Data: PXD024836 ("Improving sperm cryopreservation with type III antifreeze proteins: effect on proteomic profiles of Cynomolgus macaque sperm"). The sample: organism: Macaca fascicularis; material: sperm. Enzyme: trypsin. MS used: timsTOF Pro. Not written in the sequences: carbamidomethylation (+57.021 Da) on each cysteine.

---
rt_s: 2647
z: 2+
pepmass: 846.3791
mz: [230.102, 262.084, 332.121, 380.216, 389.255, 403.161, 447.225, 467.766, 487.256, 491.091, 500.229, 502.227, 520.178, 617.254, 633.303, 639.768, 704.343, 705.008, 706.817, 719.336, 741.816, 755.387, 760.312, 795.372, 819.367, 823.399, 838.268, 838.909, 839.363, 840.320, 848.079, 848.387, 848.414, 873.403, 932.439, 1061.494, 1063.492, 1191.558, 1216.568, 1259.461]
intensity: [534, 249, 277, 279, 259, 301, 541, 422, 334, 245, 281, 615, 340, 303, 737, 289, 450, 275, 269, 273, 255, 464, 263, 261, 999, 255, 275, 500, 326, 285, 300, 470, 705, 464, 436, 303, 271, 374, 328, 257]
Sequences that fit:
1. VMEAAEELDAWQSGR [near certain, 99%]
Chemical formula: C71H110N20O26S; Theoretical neutral mass: 1690.7621 Da; Precursor error: -10.9 ppm; Cleavages seen: 7 of 14; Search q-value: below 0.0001; Observed mass: 1690.744 Da; Order not shown by the fragments: V1-A5, Q12-R15
What each peak is: int(MEAA) 403.161 | y4+ 447.225 | b5+ 502.227 | y5+ 633.303 | y6+ 704.343 | b7+ 760.312 | y7+ 819.367 | b8+ 873.403 | y8+ 932.439 | y9+ 1061.494